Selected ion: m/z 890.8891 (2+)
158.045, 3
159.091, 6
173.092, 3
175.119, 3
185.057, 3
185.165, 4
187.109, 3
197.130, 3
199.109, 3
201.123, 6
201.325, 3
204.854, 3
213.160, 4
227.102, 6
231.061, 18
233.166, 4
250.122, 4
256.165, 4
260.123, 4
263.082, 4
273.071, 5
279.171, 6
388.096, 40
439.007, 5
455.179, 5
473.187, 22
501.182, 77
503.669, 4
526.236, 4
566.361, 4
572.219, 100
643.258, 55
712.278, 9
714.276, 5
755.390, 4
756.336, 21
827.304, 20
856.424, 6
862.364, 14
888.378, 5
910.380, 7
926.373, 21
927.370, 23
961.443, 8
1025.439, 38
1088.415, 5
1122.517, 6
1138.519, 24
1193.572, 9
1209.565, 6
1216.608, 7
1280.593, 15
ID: (ac)-DDDIAALVVDNGSGM(ox)CK
Certainty: confident
Calculated mass: 1779.7655 Da
Precursor neutral mass: 1779.764 Da
Residues the ladder does not order: N11-M15, C16-K17
Assigned peaks: b1 = 158.045 | internal LV-28 = 185.165 | internal LV = 213.160 | internal DD = 231.061 | y2 = 250.122 | internal IAA = 256.165 | b2 = 273.071 | b3 = 388.096 | y9-17(2+) = 455.179 | a4 = 473.187 | b4 = 501.182 | b5 = 572.219 | b6 = 643.258 | y7 = 712.278 | b7 = 756.336 | y8 = 827.304 | y9 = 926.373 | y9+i = 927.370 | y10-64 = 961.443 | y10 = 1025.439 | y11 = 1138.519 | y12 = 1209.565 | y13 = 1280.593

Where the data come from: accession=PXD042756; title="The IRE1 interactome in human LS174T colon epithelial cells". Sample from Homo sapiens. Recorded for this sample: strain: LS174T; material: colon epithelial cell line. Cleaved with trypsin. The mass spectrometer was Q Exactive. Fragment m/z values are singly charged equivalents where a charge could be assigned, and as recorded otherwise.